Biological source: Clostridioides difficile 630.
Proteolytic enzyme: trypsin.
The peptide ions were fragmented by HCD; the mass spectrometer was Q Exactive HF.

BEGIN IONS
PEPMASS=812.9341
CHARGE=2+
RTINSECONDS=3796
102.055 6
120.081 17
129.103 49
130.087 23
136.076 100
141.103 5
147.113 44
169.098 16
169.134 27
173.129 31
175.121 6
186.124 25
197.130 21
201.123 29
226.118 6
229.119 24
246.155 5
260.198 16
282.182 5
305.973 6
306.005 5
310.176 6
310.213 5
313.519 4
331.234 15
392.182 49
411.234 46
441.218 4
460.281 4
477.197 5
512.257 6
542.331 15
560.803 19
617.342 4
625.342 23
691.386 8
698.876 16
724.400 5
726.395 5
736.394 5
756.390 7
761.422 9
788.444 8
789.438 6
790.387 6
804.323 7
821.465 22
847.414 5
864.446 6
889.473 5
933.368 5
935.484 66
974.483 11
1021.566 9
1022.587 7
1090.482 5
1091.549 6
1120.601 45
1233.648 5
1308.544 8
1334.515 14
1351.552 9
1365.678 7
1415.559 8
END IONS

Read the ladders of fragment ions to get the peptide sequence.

The neutral mass calculated from the precursor m/z 812.9341 and charge 2+ is 1623.854 Da.

y ladder as read from the C-terminus, with water plus a proton (19.018) as the base:
y1 147.113: +128.095 = K
y2 260.198: +113.085 = L/I
y3 331.234: +71.036 = A
y4 460.281: +129.047 = E
y6 736.394: +276.113 = tentatively E + F, order unknown
y7 864.446: +128.052 = Q
y8 935.484: +71.038 = A
y9 1120.601: +185.117 = K(+57.02)
Intact peptide (MH+) less the final y ion: 504.26 = an unread stretch

b series (read from the N-terminus; start 1.007, a proton):
b2 229.119: +228.112 = tentatively D + L/I, or E + V, or M + P, order unknown
b3 392.182: +163.063 = Y
b(n) 761.422: +369.240 = an unread stretch
b(n) 889.473: +128.051 = Q
b(n) 1365.678: +476.205 = an unread stretch
Taking water and the last b ion from MH+ leaves 241.17 = tentatively K + L/I, order unknown

Given the precursor mass, the b ion at 392.182 and the y ion at 1120.601 break bonds that are 113.09 apart: L/I

The steps fix <228.112>YLK(cam)AQ<276.113>EALK, where a mass stands for residues that they leave open. L is written for L/I.

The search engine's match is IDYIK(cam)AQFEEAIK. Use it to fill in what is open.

The gap of 228.112 is ID, calculated 228.111.
The gap of 276.113 is FE, calculated 276.111.
Peptide mass: 1623.851 Da (calculated).

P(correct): 0.90
Explained peaks:
y1	147.113
y2	260.198
y3	331.234
y4	460.281
y6	736.394
y7	864.446
y8	935.484
y9	1120.601
y9++	560.803
y10++	617.342
y11++	698.876
y12++	756.390
b2	229.119
b3	392.182
b6	761.422
b7	889.473
b11	1365.678
y1-H2O	129.103
y1-NH3	130.087
y7-NH3	847.414
a2	201.123
int(FEEA)	477.197
imm(E)	102.055
imm(F)	120.081
imm(Y)	136.076